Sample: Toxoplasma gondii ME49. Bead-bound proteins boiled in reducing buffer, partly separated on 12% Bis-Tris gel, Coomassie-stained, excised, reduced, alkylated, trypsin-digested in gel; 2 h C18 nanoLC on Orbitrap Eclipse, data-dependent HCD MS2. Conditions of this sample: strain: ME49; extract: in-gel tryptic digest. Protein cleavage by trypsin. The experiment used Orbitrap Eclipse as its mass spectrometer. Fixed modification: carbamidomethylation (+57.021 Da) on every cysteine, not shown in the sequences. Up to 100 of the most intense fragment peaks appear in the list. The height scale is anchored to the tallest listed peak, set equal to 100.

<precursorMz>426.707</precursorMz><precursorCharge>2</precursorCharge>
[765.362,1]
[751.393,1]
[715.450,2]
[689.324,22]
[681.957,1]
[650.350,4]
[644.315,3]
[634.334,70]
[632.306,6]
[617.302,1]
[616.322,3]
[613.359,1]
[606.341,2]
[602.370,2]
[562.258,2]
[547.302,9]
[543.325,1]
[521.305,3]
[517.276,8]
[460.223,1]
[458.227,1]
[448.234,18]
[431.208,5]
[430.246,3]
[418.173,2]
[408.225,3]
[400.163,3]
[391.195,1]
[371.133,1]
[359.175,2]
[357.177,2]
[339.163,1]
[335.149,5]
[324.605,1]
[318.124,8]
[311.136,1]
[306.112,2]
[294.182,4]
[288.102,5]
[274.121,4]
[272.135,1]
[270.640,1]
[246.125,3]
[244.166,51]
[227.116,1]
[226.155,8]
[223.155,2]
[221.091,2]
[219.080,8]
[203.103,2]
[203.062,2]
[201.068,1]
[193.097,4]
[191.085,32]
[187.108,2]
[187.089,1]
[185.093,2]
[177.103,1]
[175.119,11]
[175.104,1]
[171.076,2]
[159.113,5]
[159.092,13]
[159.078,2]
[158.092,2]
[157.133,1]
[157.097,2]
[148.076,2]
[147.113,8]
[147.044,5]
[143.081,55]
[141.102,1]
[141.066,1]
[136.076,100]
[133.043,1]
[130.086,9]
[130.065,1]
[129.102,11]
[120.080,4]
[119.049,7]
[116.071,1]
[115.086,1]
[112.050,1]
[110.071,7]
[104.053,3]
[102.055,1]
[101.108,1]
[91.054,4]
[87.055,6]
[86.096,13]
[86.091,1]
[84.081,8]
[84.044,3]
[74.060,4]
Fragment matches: 175.12 (y1), 335.15 (y2), 448.23 (y3), 547.30 (y4), 634.33 (y5), 219.08 (b2), 306.11 (b3), 158.09 (y1-NH3), 318.12 (y2-NH3), 431.21 (y3-NH3), 616.32 (y5-H2O), 617.30 (y5-NH3), 201.07 (b2-H2O), 288.10 (b3-H2O), 191.09 (a2), 460.22 (internal-SVLC), 86.10 (imm. L/I), 104.05 (imm. M), 133.04 (imm. C(cam))
Interpretation: SMSVLCR - almost certain
Modifications: only the fixed ones; Molecular formula: C33H61N11O11S2; Explained intensity: 31%; Precursor neutral mass: 851.399 Da
Probable second peptide in the scan: YGDSWPK (2+, m/z 426.70): 147.11 (y1), 221.09 (b2), 244.17 (y2), 430.25 (y3), 517.28 (y4), 632.31 (y5), 689.32 (y6)